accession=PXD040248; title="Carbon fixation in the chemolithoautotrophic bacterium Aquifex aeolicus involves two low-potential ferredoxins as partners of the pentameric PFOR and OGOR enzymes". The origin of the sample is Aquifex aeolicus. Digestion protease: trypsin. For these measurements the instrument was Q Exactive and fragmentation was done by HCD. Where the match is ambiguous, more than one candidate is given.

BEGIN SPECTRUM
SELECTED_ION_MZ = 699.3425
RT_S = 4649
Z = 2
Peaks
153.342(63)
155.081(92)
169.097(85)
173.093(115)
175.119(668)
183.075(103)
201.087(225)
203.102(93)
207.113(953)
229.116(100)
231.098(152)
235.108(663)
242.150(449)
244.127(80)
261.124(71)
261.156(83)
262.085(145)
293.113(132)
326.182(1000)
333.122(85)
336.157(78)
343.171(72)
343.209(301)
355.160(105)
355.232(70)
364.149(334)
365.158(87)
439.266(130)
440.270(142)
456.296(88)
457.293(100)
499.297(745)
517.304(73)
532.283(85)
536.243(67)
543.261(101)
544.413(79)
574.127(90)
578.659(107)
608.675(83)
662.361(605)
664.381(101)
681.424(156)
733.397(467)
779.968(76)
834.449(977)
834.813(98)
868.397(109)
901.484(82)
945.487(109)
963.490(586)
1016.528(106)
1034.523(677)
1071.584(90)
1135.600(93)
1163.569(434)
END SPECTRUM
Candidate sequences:
* AYEAETAYPNIR, 90%
Mods: none | Molecular formula: C62H92N16O21 | Calculated mass: 1396.6623 Da | Explained intensity: 63% | Protein: Metallophosphoesterase TT1561-like domain-containing protein (aq_1956, O67769) | Observed mass: 1396.670 Da | Termini: one end was not made by the enzyme | Order not shown by the fragments: A1-Y2, P9-I11
Labelled peaks: {"155.081": "TA-H2O internal", "173.093": "TA internal", "175.119": "y_1", "183.075": "EA-H2O internal", "201.087": "EA internal", "203.102": "ET-CO internal", "207.113": "a_2", "231.098": "ET internal", "235.108": "b_2", "261.124": "YP internal", "293.113": "YE internal", "336.157": "a_3", "364.149": "b_3", "499.297": "y_4", "662.361": "y_5", "733.397": "y_6", "834.449": "y_7", "945.487": "y_8-H2O", "963.490": "y_8", "1034.523": "y_9", "1163.569": "y_10"}